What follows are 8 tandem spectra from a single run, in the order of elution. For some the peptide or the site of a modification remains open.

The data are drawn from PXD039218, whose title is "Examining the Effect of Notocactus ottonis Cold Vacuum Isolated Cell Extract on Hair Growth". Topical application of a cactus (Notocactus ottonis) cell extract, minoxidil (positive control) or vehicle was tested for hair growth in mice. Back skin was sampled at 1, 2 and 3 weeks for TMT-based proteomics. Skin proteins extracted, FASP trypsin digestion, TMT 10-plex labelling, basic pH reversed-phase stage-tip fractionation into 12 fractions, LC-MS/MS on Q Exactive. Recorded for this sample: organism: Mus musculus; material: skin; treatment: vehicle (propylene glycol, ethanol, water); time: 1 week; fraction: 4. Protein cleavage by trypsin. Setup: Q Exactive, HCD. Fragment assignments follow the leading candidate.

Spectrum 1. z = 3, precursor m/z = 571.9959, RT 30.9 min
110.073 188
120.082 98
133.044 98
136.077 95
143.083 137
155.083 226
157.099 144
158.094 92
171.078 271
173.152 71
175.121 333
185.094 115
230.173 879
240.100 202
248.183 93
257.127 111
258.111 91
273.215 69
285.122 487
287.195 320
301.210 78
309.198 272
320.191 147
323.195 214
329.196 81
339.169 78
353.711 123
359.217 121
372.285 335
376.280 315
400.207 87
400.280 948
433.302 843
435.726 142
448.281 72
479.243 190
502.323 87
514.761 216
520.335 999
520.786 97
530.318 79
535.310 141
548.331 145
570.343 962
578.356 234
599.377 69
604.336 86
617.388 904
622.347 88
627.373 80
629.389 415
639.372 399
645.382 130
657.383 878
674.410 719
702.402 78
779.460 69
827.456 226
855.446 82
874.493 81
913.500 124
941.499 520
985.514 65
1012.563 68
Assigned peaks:
internal P[+15.9949]G-CO 143.083
internal GP 155.083
internal VG 157.099
internal P[+15.9949]G 171.078
internal PS 185.094
tag ion 230.173
internal P[+15.9949]GS-H2O 240.100
internal P[+15.9949]GS 258.111
internal P[+15.9949]GN 285.122
b(1) 287.195
y(4)^2 309.198
y(5)-NH3^2 329.196
a(2) 372.285
y(1) 376.280
b(2) 400.280
y(2) 433.302
y(3)-H2O 502.323
y(3) 520.335
y(9)-NH3^2 520.786
y(4)-H2O 599.377
y(4) 617.388
a(5) 629.389
b(5)-H2O 639.372
b(5) 657.383
y(5) 674.410
b(7) 827.456
a(8) 913.500
b(8) 941.499
Peptide candidates: {"[+229.1629]-GLP[+15.9949]GSP[+15.9949]GNVGPSGK[+229.1629]": "favoured"}

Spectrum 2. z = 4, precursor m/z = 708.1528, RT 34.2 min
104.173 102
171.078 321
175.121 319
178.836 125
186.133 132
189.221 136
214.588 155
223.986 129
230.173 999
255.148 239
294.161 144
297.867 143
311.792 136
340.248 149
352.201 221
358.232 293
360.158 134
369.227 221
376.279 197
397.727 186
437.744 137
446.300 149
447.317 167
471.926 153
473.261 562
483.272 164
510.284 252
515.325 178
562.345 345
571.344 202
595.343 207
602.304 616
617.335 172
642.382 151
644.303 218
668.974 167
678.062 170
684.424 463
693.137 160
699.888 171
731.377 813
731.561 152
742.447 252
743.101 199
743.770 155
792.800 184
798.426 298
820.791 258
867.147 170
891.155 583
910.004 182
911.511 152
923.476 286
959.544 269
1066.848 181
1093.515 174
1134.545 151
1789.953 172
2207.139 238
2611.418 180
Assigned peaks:
y(1) 175.121
tag ion 230.173
y(2)-NH3 255.148
y(3)-NH3 352.201
b(1) 358.232
y(3) 369.227
b(2) 473.261
y(4) 483.272
b(3) 602.304
y(11)^2 617.335
b(8)^2 684.424
y(13)^2 731.377
y(18)^3 743.101
b(5) 798.426
b(18)^3 820.791
y(14)^2 910.004
b(6) 911.511
y(8) 923.476
y(15)^2 959.544
Peptide candidates: {"[+229.1629]-QDEPVIVK[+229.1629]PMPGRPNTQNPPR isolated at M+1": "secure"}
Modified residues: a TMT 6/10/11-plex tag on the N-terminus and a TMT 6/10/11-plex tag on K8
Chemical formula: C118[13C]8H208N34[15N]2O35S
Calculated mass: 2827.5533 Da
Matched intensity: 47%
Bonds covered: 12 of 20
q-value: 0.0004
Residues the ladder does not order: P4-V5, P9-M10, P11-R13, P14-Q17

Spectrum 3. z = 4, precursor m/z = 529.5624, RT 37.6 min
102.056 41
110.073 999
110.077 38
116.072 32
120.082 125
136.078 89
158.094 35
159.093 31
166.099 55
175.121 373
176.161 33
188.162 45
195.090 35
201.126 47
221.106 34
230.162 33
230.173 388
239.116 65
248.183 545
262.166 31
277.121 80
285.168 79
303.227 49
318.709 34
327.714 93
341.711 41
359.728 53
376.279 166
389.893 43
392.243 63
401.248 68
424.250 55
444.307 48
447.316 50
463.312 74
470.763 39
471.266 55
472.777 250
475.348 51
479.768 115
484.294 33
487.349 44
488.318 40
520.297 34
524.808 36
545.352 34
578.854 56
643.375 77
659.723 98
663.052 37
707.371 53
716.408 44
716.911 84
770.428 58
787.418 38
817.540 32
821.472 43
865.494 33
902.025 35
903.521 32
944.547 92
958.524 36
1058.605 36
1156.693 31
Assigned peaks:
E immonium 102.056
H immonium 110.073
F immonium 120.082
y(1)-NH3 158.094
y(1) 175.121
tag ion 230.173
internal FE 277.121
b(3)^2 285.168
b(4)^2 341.711
y(4)^2 359.728
y(5)^2 424.250
b(6)-H2O^2 470.763
b(6)-H2O^2+i 471.266
y(6)^2 472.777
b(6)^2 479.768
b(7)-H2O^2 520.297
precursor-H2O^4 524.808
y(8)^2 578.854
y(9)^2 643.375
y(10)^2 716.911
internal PEK[+229.1629]AD 770.428
y(13)-H2O^2 865.494
y(6) 944.547
b(6) 958.524
y(8) 1156.693
Peptide candidates: {"[+229.1629]-HTTIFEVLPEK[+229.1629]ADR isolated at M+1": "secure"}
Modified residues: a TMT 6/10/11-plex tag on the N-terminus and a TMT 6/10/11-plex tag on K11
Chemical formula: C90[13C]8H158N22[15N]2O27
Calculated mass: 2113.1937 Da
Matched intensity: 57%
Bonds covered: 8 of 13
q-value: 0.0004
Residues the ladder does not order: H1-T3, V7-L8, K11-D13

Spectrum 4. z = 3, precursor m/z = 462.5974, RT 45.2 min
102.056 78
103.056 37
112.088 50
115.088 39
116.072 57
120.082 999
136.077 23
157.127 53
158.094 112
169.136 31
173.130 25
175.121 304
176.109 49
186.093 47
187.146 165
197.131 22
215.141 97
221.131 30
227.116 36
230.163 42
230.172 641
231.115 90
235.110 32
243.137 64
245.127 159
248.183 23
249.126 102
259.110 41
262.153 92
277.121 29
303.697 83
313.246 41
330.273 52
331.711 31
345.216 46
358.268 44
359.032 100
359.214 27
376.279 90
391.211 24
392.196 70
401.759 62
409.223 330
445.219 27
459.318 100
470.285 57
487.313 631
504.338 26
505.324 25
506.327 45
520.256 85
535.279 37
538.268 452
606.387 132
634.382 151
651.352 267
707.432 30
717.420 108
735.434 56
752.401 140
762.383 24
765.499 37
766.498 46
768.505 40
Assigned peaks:
E immonium 102.056
R-NH3 immonium 112.088
F immonium 120.082
y(1)-NH3 158.094
y(1) 175.121
internal TL-CO 187.146
internal TL-H2O 197.131
internal TL 215.141
internal FT-CO 221.131
tag ion 230.172
internal FT-H2O 231.115
internal FS 235.110
internal LE 243.137
y(2)-NH3 245.127
internal FT 249.126
internal EF-H2O 259.110
y(2) 262.153
internal EF 277.121
a(1) 330.273
b(4)-H2O^2 359.214
y(3)-H2O 391.211
y(3)-NH3 392.196
y(3) 409.223
a(2) 459.318
b(2)-NH3 470.285
b(2) 487.313
y(4)-H2O 520.256
y(4) 538.268
a(3) 606.387
b(3) 634.382
y(5) 651.352
a(4) 707.432
b(4)-H2O 717.420
b(4) 735.434
y(6) 752.401
Peptide candidates: {"K[+229.1629]EFTLEFSR": "favoured", "[+229.1629]-KEFTLEFSR": "outside chance"}
Positional isomers that this scan does not fully resolve.

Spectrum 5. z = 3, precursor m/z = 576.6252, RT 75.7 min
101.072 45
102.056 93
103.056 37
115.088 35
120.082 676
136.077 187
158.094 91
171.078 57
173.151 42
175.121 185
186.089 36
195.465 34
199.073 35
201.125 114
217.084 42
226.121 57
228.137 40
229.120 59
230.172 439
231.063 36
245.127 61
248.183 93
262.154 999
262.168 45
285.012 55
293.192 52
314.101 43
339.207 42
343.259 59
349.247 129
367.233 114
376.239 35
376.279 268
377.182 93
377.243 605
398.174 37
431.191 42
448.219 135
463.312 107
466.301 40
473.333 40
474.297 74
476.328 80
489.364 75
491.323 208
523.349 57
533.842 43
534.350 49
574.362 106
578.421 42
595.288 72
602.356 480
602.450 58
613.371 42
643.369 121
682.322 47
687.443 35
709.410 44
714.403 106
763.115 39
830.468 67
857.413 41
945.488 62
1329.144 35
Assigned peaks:
Q immonium 101.072
F immonium 120.082
y(1)-NH3 158.094
y(1) 175.121
internal DT-H2O 199.073
internal LD-CO 201.125
internal DT 217.084
internal PQ 226.121
internal LD 229.120
tag ion 230.172
internal DD 231.063
y(2)-NH3 245.127
y(2) 262.154
internal PQL 339.207
a(1) 349.247
y(3) 377.182
b(1) 377.243
y(4)-NH3 431.191
y(4) 448.219
b(2) 474.297
a(3) 574.362
y(5) 595.288
b(3) 602.356
y(6) 682.322
b(5) 830.468
b(6) 945.488
Peptide candidates: {"[+229.1629]-FPQLDDTSFAN[+0.9840]SR": "secure"}
Modified residues: a TMT 6/10/11-plex tag on the N-terminus and deamidation on N11
Chemical formula: C73[13C]4H115N18[15N]O26
Calculated mass: 1726.8365 Da
Matched intensity: 65%
Bonds covered: 11 of 12
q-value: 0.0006
Residues the ladder does not order: L4-D5

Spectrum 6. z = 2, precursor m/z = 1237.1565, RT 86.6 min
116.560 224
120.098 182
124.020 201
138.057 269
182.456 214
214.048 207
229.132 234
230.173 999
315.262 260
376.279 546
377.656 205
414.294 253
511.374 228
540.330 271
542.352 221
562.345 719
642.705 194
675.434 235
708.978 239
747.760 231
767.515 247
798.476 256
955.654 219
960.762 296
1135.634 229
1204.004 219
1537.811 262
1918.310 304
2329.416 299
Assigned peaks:
tag ion 230.173
a(1) 315.262
y(1) 376.279
b(2) 414.294
b(3) 542.352
y(3) 562.345
y(4) 675.434
Peptide candidates: {"[+229.1629]-IAQAC[+57.0215]YYALDQAAELGEK[+229.1629] isolated at M+1": "favoured", "[+229.1629]-IAQAC[+57.0215]YYALDQ[+0.9840]AAELGEK[+229.1629]": "outside chance"}
Deamidation and a 13C precursor both add about 1 Da.

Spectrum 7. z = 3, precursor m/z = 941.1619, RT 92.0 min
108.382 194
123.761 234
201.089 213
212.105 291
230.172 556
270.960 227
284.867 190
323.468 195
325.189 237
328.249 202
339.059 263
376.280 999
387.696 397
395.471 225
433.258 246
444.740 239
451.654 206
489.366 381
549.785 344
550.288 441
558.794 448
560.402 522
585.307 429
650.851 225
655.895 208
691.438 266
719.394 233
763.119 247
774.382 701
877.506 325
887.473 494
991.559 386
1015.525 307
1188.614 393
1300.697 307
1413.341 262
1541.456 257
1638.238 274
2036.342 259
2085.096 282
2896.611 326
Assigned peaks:
tag ion 230.172
y(1) 376.280
y(2) 489.366
y(3) 560.402
y(4) 691.438
b(4) 774.382
y(6) 877.506
b(5) 887.473
y(7) 991.559
b(6) 1015.525
b(9) 1300.697
Peptide candidates: {"[+229.1629]-QC[+57.0215]QQLQTAIAEAEQNGEMALK[+229.1629] isolated at M+2": "probable"}
Modified residues: a TMT 6/10/11-plex tag on the N-terminus, carbamidomethylation on C2 and a TMT 6/10/11-plex tag on K21
Chemical formula: C112[13C]8H201N31[15N]2O40S2
Calculated mass: 2818.4359 Da
Matched intensity: 39%
Bonds covered: 10 of 20
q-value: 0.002
Residues the ladder does not order: Q1-Q4, T7-I9, A10-Q14, G16-E17

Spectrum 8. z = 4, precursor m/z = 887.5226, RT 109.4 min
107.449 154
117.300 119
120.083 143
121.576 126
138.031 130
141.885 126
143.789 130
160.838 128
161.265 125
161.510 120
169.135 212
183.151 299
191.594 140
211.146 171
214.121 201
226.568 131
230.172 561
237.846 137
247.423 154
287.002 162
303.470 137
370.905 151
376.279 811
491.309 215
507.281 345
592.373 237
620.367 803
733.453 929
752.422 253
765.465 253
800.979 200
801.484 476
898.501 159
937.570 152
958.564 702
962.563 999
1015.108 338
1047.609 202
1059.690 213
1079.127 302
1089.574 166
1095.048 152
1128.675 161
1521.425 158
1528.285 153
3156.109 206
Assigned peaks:
F immonium 120.083
internal LP-CO 183.151
internal LP 211.146
internal VN 214.121
tag ion 230.172
y(1) 376.279
y(2) 491.309
b(2) 507.281
a(3) 592.373
b(3) 620.367
b(4) 733.453
y(4) 752.422
b(10)^2 765.465
b(11)^2 800.979
b(11)^2+i 801.484
b(14)^2 958.564
y(6) 962.563
b(15)^2 1015.108
b(16)^2 1079.127
b(17)^2 1128.675
Peptide candidates: {"[+229.1629]-YNILPVADGK[+229.1629]APFALQVNTLPLNFDK[+229.1629] isolated at M+1": "probable"}
Modified residues: a TMT 6/10/11-plex tag on the N-terminus, a TMT 6/10/11-plex tag on K10 and a TMT 6/10/11-plex tag on K26
Chemical formula: C158[13C]12H268N35[15N]3O43
Calculated mass: 3545.0266 Da
Matched intensity: 68%
Bonds covered: 13 of 25
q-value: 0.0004
Residues the ladder does not order: Y1-N2, P5-K10, P12-A14, N18-L20, P21-L22, N23-F24